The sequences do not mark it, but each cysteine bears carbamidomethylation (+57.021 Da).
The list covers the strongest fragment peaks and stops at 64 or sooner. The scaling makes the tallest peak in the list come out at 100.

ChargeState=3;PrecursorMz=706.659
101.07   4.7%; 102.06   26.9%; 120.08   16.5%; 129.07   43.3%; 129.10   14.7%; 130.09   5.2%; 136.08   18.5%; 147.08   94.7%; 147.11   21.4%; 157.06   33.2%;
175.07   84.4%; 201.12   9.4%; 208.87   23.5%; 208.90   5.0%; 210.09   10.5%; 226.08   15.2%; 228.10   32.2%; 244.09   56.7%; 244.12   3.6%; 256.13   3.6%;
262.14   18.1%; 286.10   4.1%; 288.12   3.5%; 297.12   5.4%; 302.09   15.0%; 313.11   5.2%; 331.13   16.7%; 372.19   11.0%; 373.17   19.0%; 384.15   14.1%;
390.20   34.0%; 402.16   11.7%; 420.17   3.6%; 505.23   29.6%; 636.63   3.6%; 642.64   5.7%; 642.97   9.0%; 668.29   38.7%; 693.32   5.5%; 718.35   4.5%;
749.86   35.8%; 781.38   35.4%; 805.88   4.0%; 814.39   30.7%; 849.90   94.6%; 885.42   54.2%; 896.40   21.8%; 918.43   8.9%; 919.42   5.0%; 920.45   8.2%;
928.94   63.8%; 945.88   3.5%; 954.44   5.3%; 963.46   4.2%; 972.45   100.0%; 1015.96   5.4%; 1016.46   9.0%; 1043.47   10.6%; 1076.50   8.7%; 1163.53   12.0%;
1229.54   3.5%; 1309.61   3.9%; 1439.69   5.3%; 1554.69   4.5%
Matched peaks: 972.45 y17(2+); 147.08 a2; 849.90 y14(2+); 175.07 b2; 244.09 b3-18; 885.42 y15(2+); 668.29 y5; 749.86 y12(2+); 781.38 y6; 390.20 y3; 157.06 b2-18; 814.39 y13(2+); 505.23 y4; 102.06 E immonium; 896.40 y7; 147.11 y1; 373.17 y3-17; 136.08 Y immonium; 262.14 y2; 331.13 b4-18; 120.08 F immonium; 129.10 y1-18; 402.16 b5-18; 372.19 y3-18; 1043.47 y8; 1016.46 y18(2+) iso1; 693.32 y11(2+); 1015.96 y18(2+); 130.09 y1-17; 101.07 Q immonium; 963.46 y17-18(2+); 805.88 y13-17(2+); 420.17 b5; 1229.54 y10
Match: SSSSAAEIRDAFDLYDQDK
Estimated probability: 0.99
Modifications: none
Elemental formula: C89H136N24O36
Calculated monoisotopic mass: 2116.9549 Da
Intensity explained: 74%
Backbone bonds with an ion: 16 of 18
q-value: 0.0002
Source protein: Probable calcium-binding protein CML27 (CML27, Q9LE22)
Position in protein: 86-104
Stretches of unproven order: D10-A11

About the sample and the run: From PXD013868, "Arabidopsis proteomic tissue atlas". The sample is from Arabidopsis thaliana. Recorded for this sample: strain: Columbia-0; genotype: wild type. The digestion used trypsin. MS instrument: Q Exactive HF | fragmentation: HCD.